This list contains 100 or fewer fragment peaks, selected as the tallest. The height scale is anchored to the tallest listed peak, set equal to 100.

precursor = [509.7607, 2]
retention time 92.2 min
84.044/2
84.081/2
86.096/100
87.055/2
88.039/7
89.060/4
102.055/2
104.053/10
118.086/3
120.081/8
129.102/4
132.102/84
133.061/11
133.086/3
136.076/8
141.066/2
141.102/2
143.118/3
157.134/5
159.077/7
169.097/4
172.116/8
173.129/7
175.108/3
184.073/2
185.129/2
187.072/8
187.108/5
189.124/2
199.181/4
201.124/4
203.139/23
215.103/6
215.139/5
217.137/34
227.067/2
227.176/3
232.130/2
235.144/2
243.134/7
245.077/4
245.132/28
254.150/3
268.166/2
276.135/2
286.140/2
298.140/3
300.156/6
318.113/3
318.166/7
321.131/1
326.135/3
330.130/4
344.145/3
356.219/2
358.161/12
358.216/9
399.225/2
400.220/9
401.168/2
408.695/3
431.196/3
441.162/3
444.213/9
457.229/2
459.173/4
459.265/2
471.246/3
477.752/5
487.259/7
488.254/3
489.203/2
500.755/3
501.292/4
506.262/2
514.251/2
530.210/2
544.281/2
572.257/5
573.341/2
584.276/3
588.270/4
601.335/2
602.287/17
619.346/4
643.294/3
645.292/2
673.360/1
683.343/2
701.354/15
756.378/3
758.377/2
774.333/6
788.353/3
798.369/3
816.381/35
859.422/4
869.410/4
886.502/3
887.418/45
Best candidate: MLIEDVDAL (confidence 99%)
Formula: C44H75N9O16S; Monoisotopic mass: 1017.5052 Da; Share of listed intensity explained: 75%; Protein's organism: Homo sapiens; Neutral mass: 1017.507 Da; Order not fixed by the main ion series: M1-L2
Assigned peaks:
* 84.044 = imm. E-H2O
* 86.096 = imm. L/I
* 88.039 = imm. D
* 102.055 = imm. E
* 104.053 = imm. M
* 132.102 = y1+
* 159.077 = int DA-CO
* 185.129 = y2-H2O+
* 187.072 = int DA
* 187.108 = int DV-CO
* 199.181 = int LI-CO
* 203.139 = y2+
* 215.103 = int DV
* 215.139 = int IE-CO
* 217.137 = a2+
* 227.067 = int ED-H2O
* 227.176 = int LI
* 243.134 = int IE
* 245.077 = int ED
* 245.132 = b2+
* 286.140 = int VDA
* 300.156 = y3-H2O+
* 318.166 = y3+
* 326.135 = int EDV-H2O
* 330.130 = int DVD
* 344.145 = int EDV
* 356.219 = int LIE
* 358.161 = int IED
* 358.216 = b3+
* 399.225 = y4-H2O+
* 401.168 = int DVDA
* 457.229 = int IEDV
* 459.173 = int EDVD
* 459.265 = a4+
* 471.246 = int LIED
* 487.259 = b4+
* 500.755 = precursor-H2O++
* 514.251 = y5-H2O+
* 584.276 = b5-H2O+
* 602.287 = b5+
* 643.294 = y6-H2O+
* 673.360 = a6+
* 683.343 = b6-H2O+
* 701.354 = b6+
* 756.378 = y7-H2O+
* 798.369 = b7-H2O+
* 816.381 = b7+
* 859.422 = a8+
* 869.410 = b8-H2O+
* 887.418 = b8+

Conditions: The analysed material came from Homo sapiens. Conditions of this sample: run type: fraction series; strain: SK-N-MC expressing HLA-A*02:01; material: cells; health: Ewing sarcoma; treatment: interferon gamma; dose: 100 IU/mL; time: 24 h; extract: HLA class I peptides (bb7.2 immunoprecipitation); fraction: 7. No enzymatic digestion preceded the measurement of these peptides. Instrument = Orbitrap Fusion; fragmentation = HCD.